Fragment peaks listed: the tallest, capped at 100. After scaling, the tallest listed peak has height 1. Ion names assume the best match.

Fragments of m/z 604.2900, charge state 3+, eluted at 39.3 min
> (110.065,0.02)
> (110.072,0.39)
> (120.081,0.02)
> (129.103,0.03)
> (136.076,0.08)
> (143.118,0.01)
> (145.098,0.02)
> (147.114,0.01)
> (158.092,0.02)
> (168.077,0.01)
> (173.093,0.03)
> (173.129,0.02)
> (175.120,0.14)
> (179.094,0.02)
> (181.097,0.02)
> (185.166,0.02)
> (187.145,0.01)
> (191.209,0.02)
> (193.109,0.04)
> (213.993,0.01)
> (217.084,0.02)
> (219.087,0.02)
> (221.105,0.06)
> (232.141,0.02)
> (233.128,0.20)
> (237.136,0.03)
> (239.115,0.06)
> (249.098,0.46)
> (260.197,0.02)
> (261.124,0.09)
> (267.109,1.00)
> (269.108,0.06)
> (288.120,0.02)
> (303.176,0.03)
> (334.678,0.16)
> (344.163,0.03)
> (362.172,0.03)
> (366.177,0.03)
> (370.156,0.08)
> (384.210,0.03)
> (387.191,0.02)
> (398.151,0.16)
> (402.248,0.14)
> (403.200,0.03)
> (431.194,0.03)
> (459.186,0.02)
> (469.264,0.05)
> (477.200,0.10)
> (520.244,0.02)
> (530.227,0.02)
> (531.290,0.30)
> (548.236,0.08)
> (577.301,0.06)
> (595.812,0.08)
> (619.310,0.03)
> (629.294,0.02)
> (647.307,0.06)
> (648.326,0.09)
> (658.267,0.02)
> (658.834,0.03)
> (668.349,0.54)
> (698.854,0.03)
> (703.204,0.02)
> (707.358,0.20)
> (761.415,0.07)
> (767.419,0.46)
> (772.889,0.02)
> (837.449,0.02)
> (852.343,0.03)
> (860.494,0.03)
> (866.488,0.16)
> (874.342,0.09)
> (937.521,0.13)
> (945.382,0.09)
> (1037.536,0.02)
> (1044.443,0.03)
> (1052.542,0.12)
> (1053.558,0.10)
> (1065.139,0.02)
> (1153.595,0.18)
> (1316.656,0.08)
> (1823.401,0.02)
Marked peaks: 110.072 -> immonium H; 136.076 -> immonium Y; 158.092 -> y1-NH3; 175.120 -> y1; 217.084 -> internal TD; 233.128 -> internal PY-CO; 237.136 -> internal VH; 239.115 -> a2; 249.098 -> b2-H2O; 261.124 -> internal PY; 267.109 -> b2; 269.108 -> internal HM; 288.120 -> internal TDA; 303.176 -> y2; 334.678 -> y5++; 344.163 -> internal PYT-H2O; 362.172 -> internal PYT; 366.177 -> internal VHE; 370.156 -> a3; 384.210 -> y6++; 398.151 -> b3; 402.248 -> y3; 469.264 -> y8++; 477.200 -> b4-H2O; 531.290 -> y4; 548.236 -> internal PYTDA; 577.301 -> y10++; 647.307 -> internal PYTDAV; 658.267 -> b5; 658.834 -> y11++; 668.349 -> y5; 698.854 -> y12-NH3++; 707.358 -> y12++; 767.419 -> y6; 772.889 -> y13++; 866.488 -> y7; 874.342 -> b7; 937.521 -> y8; 945.382 -> b8; 1044.443 -> b9; 1052.542 -> y9; 1153.595 -> y10; 1316.656 -> y11
Candidate peptides:
#1 [Acetyl]-SHMPYTDAVVHEVQR (firm, 99%)
Share of listed intensity explained: 84%; Cleavages seen: 13 of 14; Source protein: Cytochrome P450 2C9 (CYP2C9, P11712); Protein's organism: Homo sapiens

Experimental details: This sample is of Homo sapiens origin. Enzyme used for proteolysis: trypsin. Fragmentation by HCD.